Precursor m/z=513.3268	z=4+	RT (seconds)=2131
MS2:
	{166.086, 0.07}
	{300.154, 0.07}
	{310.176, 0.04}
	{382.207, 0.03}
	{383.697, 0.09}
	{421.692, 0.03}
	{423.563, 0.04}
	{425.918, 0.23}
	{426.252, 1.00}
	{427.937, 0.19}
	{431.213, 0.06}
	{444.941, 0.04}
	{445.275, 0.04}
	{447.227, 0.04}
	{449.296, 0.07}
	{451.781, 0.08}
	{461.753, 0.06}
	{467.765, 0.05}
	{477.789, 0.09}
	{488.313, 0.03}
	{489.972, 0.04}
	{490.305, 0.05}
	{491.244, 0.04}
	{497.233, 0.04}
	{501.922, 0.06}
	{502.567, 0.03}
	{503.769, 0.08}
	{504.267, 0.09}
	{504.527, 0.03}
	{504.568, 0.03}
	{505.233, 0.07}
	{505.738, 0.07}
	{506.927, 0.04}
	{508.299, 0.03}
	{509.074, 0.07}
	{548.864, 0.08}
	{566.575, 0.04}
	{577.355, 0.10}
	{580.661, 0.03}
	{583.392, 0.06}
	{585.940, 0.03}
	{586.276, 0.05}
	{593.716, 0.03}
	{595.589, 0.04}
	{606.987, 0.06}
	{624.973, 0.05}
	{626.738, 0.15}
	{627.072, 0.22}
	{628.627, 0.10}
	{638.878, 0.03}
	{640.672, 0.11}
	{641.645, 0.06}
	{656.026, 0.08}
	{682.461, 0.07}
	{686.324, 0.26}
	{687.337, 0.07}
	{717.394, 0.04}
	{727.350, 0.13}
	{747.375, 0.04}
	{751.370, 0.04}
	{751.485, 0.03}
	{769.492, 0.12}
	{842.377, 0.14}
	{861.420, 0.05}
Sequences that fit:
#1 TAVKRALVDAKKSVVRVPL	0.90
Precursor error: -0.3 ppm | Share of listed intensity explained: 25% | Cleavages seen: 7 of 18 | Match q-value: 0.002 | Specificity: one end was not made by the enzyme | Stretches of unproven order: T1-A2, K4-D9, A10-K11, V15-L19
Peak identities:
427.937,b12+++
449.296,y8++
477.789,b9++
489.972,b14+++
490.305,b14+++ isotope
509.074,precursor-NH3++++
548.864,y10++
577.355,b11++
583.392,y5+
593.716,y16+++
626.738,y17+++
627.072,y17+++ isotope
682.461,y6+
751.485,y7-H2O+
769.492,y7+

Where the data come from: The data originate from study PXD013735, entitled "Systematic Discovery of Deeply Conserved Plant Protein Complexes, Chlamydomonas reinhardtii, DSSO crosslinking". Species: Chlamydomonas reinhardtii. Co-fractionation and crosslinking mass spectrometry to discover conserved protein complexes in Chlamydomonas reinhardtii. A native cell extract was separated by size exclusion chromatography. Each fraction was crosslinked with DSSO and digested with trypsin or chymotrypsin, and each digest was run twice. Native lysate fractionated on BioSep SEC-s-4000; fractions crosslinked with 0.5 mM DSSO for 1 h, ultrafiltered, reduced/alkylated, digested with trypsin or chymotrypsin, C18 desalted; Orbitrap Fusion Lumos, 135 min data-dependent MS2 (CID) and MS3 (HCD) crosslink method. The sample: run type: fraction series; strain: UTEX 90; material: whole-cell native extract; treatment: DSSO crosslinking (0.5 mM, 1 hour); extract: size exclusion chromatography fraction of native extract; fraction: SEC fraction 19. The enzyme used for digestion was chymotrypsin. The spectra come from Orbitrap Fusion Lumos, and fragmentation was by CID.